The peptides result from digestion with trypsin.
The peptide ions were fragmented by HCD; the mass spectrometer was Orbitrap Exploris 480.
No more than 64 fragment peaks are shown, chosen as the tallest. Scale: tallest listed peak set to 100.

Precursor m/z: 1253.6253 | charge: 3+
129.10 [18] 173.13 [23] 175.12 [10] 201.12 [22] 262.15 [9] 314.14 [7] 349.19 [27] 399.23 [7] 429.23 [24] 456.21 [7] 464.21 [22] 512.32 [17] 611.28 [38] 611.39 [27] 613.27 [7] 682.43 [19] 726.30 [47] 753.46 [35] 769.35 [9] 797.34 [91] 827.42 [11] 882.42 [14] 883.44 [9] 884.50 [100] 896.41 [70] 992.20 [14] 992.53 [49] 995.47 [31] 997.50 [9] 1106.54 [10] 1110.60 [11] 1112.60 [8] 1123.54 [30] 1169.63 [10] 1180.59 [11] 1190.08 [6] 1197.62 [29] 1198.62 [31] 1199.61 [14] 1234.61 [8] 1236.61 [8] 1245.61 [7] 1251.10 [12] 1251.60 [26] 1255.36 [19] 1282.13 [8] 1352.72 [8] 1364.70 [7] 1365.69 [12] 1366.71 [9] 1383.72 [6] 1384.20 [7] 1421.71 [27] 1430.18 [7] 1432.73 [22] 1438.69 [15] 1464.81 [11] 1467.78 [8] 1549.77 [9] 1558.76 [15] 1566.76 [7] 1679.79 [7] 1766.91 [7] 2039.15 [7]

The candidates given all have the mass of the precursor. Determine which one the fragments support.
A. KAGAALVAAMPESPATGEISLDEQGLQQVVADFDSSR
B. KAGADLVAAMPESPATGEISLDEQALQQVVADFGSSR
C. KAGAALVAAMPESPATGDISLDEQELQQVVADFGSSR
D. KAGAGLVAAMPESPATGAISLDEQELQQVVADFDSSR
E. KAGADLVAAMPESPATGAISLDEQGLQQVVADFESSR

The answer is A. b and y ions matched: 22 for A, 4 for B, 11 for C, 12 for D and 4 for E.

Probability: 99%
Annotation: 884.50 (b10); 797.34 (y7); 896.41 (y8); 726.30 (y6); 611.28 (y5); 753.46 (b9); 1198.62 (b13 M+1); 995.47 (y9); 1123.54 (y10); 1197.62 (b13); 1421.71 (y13); 611.39 (b7); 349.19 (y3); 1251.60 (y11); 429.23 (internal ISLD); 173.13 (internal IS-CO); 201.12 (internal IS); 464.21 (y4); 682.43 (b8); 512.32 (b6); 1365.69 (y12 M+1); 1110.60 (b12); 1180.59 (b13-NH3); 1169.63 (a13); 175.12 (y1); 1549.77 (y14); 262.15 (y2); 399.23 (b5); 1364.70 (y12); 1245.61 (b26-H2O++); 314.14 (internal PES); 456.21 (internal PATGE)